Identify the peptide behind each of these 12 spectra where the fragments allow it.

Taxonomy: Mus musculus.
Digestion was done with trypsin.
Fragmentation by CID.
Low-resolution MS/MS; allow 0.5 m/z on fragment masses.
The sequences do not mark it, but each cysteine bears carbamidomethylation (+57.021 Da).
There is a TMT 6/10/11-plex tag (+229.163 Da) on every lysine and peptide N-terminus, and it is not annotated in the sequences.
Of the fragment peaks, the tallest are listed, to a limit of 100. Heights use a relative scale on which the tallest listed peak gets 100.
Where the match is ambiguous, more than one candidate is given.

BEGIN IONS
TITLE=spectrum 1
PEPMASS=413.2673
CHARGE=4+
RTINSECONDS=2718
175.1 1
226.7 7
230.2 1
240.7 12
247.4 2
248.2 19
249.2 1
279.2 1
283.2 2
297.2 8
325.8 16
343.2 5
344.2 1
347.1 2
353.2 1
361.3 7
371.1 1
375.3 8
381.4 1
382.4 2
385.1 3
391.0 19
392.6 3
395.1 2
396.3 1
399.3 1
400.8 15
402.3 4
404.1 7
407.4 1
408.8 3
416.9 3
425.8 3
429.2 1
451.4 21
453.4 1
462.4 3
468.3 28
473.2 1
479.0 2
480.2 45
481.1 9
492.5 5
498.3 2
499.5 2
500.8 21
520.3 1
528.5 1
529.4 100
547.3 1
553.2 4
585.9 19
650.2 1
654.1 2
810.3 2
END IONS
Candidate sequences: unknown

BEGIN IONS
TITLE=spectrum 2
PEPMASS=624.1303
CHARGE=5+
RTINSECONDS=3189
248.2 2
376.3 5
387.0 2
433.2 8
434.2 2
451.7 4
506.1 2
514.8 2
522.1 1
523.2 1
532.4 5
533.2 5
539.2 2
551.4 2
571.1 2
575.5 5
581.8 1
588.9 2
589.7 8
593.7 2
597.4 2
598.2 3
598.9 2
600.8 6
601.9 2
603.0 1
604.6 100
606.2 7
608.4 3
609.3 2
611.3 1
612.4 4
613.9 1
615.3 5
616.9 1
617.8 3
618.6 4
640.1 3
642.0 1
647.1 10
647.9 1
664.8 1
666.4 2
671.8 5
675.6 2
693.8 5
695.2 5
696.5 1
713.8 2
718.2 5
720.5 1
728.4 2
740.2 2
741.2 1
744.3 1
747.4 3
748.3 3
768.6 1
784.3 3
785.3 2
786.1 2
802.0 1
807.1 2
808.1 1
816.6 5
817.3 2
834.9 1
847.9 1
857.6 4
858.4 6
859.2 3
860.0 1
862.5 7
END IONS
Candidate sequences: not identified

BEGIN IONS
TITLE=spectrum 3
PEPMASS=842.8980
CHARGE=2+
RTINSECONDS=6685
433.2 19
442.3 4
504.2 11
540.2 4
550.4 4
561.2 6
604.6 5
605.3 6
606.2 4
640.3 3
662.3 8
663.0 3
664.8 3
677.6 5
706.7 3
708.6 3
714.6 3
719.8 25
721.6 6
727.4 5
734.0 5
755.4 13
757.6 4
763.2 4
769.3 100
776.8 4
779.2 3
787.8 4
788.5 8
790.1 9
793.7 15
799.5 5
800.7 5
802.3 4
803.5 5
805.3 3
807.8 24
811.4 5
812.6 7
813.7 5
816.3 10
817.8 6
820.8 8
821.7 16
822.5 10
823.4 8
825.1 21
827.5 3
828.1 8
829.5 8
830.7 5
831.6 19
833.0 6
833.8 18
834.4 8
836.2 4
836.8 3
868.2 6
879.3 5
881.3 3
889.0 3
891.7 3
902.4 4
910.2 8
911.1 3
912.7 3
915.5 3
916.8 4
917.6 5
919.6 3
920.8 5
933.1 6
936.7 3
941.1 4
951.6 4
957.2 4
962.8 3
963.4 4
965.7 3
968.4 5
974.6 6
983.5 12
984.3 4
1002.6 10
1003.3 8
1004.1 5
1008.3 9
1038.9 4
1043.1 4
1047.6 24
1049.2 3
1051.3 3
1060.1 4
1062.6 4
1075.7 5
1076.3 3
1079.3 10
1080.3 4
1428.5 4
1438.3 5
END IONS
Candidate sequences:
1. IVSAQS(+79.97)LAEDDVE (confidence 0.60)
2. IVS(+79.97)AQSLAEDDVE (confidence 0.10)
3. none of these (confidence 0.30)
Same sequence; the site is what is uncertain.
Peak annotations (first sequence):
precursor-H2O++	833.8
precursor-H3PO4++	793.7
b8	1079.3
b7	1008.3
y7	790.1
b7-H3PO4	910.2
b11	1438.3
y8	957.2
b8 iso1	1080.3
b7-H3PO4 iso1	911.1

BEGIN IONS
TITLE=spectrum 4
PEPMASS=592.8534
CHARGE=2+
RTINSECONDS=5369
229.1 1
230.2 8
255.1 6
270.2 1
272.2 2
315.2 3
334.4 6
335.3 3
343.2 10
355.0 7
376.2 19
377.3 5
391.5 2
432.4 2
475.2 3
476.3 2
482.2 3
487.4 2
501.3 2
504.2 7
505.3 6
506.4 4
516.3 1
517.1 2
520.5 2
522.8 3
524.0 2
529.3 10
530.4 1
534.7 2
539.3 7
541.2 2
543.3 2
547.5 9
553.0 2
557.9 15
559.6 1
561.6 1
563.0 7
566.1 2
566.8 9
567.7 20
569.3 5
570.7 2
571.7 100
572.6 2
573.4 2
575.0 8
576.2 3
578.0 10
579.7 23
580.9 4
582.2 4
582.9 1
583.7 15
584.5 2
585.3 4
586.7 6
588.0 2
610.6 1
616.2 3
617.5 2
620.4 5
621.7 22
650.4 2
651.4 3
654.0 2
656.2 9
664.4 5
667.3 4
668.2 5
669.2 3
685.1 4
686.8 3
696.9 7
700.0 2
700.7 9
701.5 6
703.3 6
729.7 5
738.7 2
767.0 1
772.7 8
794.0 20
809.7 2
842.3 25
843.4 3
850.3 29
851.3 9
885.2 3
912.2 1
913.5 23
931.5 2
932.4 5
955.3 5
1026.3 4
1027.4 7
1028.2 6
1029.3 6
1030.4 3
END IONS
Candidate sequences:
1. LWSSPLPR (confidence 0.55)
2. none of these (confidence 0.45)
Peak annotations:
y7	842.3
b6	913.5
precursor-H2O++	583.7
b1	343.2
b2	529.3
y2-NH3	255.1
y5	569.3
a1	315.2
y7 iso1	843.4
b2 iso1	530.4

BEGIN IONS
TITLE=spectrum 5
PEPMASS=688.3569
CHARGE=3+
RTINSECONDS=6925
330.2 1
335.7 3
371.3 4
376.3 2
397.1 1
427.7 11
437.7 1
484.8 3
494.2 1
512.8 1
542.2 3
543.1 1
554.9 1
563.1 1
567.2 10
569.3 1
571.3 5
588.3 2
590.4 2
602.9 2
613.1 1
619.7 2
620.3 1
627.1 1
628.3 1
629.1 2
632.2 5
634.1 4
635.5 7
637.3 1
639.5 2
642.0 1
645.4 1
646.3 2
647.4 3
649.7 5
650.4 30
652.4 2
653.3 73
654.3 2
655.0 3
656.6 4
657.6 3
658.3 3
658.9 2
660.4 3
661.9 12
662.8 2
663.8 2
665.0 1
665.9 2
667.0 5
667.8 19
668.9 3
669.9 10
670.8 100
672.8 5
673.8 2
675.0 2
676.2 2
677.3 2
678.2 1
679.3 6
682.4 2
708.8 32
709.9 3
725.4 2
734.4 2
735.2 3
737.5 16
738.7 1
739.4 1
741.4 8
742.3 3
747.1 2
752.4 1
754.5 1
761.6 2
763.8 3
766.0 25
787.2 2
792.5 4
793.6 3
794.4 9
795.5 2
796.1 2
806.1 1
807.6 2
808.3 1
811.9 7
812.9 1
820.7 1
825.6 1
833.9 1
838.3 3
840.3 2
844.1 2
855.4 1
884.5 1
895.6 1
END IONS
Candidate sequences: unidentified

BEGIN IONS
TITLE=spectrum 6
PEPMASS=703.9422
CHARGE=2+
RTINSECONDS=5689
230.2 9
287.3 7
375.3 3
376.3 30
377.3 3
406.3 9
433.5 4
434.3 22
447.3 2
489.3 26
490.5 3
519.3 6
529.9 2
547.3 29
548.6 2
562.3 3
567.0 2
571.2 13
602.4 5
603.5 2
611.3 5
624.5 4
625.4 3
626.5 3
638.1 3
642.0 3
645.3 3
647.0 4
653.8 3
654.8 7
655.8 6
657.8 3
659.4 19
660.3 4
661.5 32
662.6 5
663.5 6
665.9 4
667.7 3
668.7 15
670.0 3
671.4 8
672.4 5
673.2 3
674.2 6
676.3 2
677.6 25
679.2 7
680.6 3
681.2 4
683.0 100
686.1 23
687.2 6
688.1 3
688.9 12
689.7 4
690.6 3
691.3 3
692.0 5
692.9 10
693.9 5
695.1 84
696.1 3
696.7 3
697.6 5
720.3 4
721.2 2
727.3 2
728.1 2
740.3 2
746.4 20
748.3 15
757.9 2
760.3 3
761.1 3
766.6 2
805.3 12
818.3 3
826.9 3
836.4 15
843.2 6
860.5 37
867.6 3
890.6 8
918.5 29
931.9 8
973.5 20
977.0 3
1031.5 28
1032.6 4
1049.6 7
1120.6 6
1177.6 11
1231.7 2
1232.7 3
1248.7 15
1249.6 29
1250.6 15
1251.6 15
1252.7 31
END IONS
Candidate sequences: no confident match

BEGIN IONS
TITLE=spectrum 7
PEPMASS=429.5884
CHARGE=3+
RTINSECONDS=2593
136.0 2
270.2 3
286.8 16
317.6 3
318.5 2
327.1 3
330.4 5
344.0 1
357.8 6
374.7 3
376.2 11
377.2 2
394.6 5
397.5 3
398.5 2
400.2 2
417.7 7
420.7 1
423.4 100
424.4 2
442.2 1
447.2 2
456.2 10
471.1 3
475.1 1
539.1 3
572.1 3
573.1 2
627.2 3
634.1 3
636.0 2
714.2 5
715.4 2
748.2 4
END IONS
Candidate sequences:
1. ALGYNYK (confidence 0.55)
2. none of these (confidence 0.45)
Peak annotations:
precursor-H2O+++	423.4
y1	376.2
b6++	456.2
b5	748.2
b3	471.1
b5++	374.7
y2	539.1
b4++	317.6
b4	634.1
y3++	327.1
y2++	270.2
b6-H2O++	447.2
y1 iso1	377.2

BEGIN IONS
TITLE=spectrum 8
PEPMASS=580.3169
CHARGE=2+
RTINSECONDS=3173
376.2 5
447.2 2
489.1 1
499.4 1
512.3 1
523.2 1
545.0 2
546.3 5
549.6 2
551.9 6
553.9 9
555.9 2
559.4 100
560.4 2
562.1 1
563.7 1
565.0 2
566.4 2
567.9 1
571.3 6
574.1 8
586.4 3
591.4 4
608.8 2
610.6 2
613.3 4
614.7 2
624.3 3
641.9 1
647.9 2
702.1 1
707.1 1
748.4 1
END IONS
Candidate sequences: unknown

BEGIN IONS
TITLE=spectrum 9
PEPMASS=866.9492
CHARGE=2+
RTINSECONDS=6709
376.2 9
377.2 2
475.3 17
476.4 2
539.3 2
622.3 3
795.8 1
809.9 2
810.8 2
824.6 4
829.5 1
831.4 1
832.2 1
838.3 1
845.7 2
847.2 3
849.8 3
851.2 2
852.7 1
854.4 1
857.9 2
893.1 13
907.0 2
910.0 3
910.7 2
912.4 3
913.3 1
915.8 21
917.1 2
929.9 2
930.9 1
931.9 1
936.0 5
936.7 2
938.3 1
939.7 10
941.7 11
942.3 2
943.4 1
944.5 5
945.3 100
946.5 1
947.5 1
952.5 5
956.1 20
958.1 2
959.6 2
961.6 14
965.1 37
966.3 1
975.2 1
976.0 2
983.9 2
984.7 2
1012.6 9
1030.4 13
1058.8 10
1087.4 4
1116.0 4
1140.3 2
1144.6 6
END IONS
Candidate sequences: no confident match

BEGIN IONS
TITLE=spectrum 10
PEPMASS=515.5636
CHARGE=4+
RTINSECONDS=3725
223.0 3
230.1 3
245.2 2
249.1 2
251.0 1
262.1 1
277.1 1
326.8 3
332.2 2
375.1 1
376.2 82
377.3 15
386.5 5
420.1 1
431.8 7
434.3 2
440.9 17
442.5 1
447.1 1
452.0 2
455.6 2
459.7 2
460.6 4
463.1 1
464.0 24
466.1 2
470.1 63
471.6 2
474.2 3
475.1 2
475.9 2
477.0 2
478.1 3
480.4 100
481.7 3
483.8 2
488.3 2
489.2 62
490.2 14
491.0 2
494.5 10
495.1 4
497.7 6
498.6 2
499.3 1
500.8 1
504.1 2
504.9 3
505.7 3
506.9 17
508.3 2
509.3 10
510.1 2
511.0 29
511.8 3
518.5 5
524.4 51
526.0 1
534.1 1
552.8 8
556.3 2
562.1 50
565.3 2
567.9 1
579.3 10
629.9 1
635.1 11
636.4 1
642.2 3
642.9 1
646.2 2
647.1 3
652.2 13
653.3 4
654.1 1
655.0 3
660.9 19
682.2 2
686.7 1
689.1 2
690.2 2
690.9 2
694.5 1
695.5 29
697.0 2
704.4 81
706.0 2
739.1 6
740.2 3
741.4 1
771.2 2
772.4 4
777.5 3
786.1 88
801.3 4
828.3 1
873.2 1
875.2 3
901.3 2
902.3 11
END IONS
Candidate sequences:
1. KRPPGYYSYLK (confidence 0.85)
2. none of these (confidence 0.15)
Explained intensity: 65%; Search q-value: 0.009
Peak annotations:
b9++	786.1
y1	376.2
b8++	704.4
b8+++	470.1
y2	489.2
b9+++ or y6-H2O++	524.4
y7++ or b10+++	562.1
precursor-H2O++++	511.0
b8-H2O++	695.5
b7++	660.9
b7+++	440.9
y1 iso1	377.3
y2 iso1	490.2
y3	652.2
y5	902.3
b6++	579.3
b5++	497.7
y3 iso1	653.3

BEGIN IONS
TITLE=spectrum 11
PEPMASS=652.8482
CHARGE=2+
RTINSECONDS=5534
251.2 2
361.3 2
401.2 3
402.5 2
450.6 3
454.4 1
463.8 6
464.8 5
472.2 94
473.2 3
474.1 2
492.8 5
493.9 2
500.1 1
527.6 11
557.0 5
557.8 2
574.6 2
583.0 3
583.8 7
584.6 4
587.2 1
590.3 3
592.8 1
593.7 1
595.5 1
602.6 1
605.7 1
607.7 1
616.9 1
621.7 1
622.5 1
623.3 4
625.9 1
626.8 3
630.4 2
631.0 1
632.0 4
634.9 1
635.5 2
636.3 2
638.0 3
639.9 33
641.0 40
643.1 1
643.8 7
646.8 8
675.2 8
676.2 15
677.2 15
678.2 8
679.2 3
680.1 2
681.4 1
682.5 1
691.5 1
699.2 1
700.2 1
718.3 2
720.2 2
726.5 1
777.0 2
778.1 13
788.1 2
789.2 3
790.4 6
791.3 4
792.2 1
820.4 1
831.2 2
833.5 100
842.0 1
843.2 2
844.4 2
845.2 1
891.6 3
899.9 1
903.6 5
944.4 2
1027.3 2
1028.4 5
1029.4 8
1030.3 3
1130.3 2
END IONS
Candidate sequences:
1. MLMLDPAER (confidence 0.55)
2. none of these (confidence 0.45)
Peak annotations:
b5	833.5
y4	472.2
precursor-H2O++	643.8
y4 iso1	473.2
y8	944.4
b4	718.3
b1	361.3

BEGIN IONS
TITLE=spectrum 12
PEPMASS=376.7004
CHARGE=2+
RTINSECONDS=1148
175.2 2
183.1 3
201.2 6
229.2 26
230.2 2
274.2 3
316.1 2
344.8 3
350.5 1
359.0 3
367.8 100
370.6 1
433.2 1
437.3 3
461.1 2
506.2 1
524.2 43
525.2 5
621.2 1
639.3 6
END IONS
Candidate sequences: unidentified